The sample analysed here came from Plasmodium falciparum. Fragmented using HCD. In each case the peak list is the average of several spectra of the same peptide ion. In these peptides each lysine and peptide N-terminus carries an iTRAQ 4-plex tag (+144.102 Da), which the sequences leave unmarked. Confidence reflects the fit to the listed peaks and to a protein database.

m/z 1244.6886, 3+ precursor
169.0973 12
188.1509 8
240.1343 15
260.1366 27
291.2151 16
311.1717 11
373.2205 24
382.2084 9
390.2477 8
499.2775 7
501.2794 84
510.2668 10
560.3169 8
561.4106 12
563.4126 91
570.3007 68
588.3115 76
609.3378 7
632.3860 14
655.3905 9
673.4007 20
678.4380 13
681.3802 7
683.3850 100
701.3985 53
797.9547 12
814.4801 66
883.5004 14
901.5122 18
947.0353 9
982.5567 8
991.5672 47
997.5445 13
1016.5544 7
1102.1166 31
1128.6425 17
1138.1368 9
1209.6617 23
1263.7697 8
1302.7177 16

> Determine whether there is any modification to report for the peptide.
The answer is no.

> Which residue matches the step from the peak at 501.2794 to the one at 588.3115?
The gap is 87.0321, which matches serine (S), residue mass 87.0320.

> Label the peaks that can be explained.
[(683.39, "b5-H2O+"), (563.41, "y2+"), (501.28, "b3+"), (588.31, "b4+"), (570.30, "b4-H2O+"), (814.48, "b6+"), (701.40, "b5+"), (991.57, "y6+"), (1102.12, "y17++"), (260.14, "b1+"), (373.22, "b2+"), (1209.66, "y20++"), (673.40, "a5+"), (901.51, "b7+"), (1128.64, "b9+"), (1302.72, "y22++"), (291.22, "y1+"), (240.13, "internal APA"), (883.50, "b7-H2O+"), (632.39, "y7++"), (678.44, "y3+"), (997.54, "b8-H2O+"), (169.10, "internal AP"), (797.95, "y10++"), (311.17, "internal APAA"), (510.27, "internal PAAAAQ"), (947.04, "y13++"), (382.21, "internal PAAAA"), (560.32, "a4+"), (1263.77, "y7+"), (982.56, "y14++")]

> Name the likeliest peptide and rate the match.
DIQSLLSNLSVGSAPAAAAQVTTEKPSEDKK (confident, 99%)

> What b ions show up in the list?
b1, b2, b3, b4, b5, b6, b7 and b9.